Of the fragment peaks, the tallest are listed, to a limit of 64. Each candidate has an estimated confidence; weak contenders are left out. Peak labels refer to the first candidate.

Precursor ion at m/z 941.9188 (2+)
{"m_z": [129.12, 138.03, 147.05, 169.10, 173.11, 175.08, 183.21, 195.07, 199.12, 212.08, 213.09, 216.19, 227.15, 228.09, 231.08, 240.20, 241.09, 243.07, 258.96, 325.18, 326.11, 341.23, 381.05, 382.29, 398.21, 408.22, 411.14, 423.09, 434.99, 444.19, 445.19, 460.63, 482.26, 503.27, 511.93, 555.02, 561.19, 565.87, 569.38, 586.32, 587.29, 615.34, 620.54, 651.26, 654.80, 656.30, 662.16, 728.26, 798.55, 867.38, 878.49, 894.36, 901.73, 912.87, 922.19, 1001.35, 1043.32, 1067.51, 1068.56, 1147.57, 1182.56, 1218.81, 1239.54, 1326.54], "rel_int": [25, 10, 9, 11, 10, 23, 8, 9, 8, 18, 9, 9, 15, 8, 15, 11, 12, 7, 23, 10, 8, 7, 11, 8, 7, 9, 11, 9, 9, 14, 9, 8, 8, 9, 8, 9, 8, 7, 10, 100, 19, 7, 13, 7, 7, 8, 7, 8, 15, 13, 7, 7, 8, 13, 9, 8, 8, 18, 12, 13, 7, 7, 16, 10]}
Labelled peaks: y1 at 175.08; y4 at 586.32; y6 at 798.55; b2 at 258.96; y4-NH3 at 569.38; y7-H3PO4 at 867.38; y9-H3PO4 at 1067.51; y9-H2O at 1147.57; y11-H3PO4 at 1239.54; y11-H3PO4++ at 620.54; y12-H3PO4 at 1326.54; b2-H2O at 241.09; a2 at 231.08; y4 isotope at 587.29; y9-H3PO4 isotope at 1068.56
Peptide: EELSSGDSLS(ph)PDPWKR
Confidence: 0.95
Calculated mass: 1881.8146 Da
Precursor mass error: +4.5 ppm
Cleavages seen: 4 of 15
Taxon: Mus musculus
Precursor neutral mass: 1881.823 Da
Order taken from the database: L3-S10, P11-D12, P13-K15

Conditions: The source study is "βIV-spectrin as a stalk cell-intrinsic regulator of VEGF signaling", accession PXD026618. The sample was obtained from Mus musculus. Conditions of this sample: material: endothelial cells. Data were collected on Orbitrap Fusion Lumos. Low-resolution MS/MS; allow 0.5 m/z on fragment masses.